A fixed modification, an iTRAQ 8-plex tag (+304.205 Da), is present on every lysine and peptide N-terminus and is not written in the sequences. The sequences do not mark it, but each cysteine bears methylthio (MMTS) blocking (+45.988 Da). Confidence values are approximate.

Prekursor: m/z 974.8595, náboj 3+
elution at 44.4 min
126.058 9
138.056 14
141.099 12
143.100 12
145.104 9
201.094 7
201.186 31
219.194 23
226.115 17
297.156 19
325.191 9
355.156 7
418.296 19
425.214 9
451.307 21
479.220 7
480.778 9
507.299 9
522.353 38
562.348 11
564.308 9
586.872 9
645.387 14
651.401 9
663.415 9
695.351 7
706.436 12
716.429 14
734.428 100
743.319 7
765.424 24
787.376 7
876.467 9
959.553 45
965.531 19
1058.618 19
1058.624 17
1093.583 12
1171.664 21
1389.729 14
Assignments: 522.353 (y2 +AK); 651.401 (y3 +E); 965.531 (y6 +AEN); 1093.583 (y7 +Q); 1389.729 (y10 +PAQ); 418.296 (b1 +L); 562.348 (b3 +GS); 734.428 (b5 +TA); 959.553 (b7 +PQ); 1058.618 (b8 +V); 876.467 (y5-H2O); 645.387 (b4-H2O); 716.429 (b5-H2O); 297.156 (internal APQ); 325.191 (internal PQV); 425.214 (internal PAQQ)
Peptide call: LGSTAPQVLSTSSPAQQAENEAK
Confidence: 0.90
Competing matches: n/a
Molecular formula: C110[13C]14H208N34[15N]2O44
Mass error: +0.4 ppm
Matched intensity: 54%
Bonds covered: 10 of 22
Protein match: NSFL1 cofactor p47 (NSFL1C, Q9UNZ2)
Organism: Homo sapiens

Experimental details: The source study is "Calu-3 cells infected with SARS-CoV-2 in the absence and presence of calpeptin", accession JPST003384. This one is from Homo sapiens. Experimental condition: strain: Calu-3; material: cells. Proteolysis was carried out with trypsin. MS/MS acquired on TripleTOF 5600.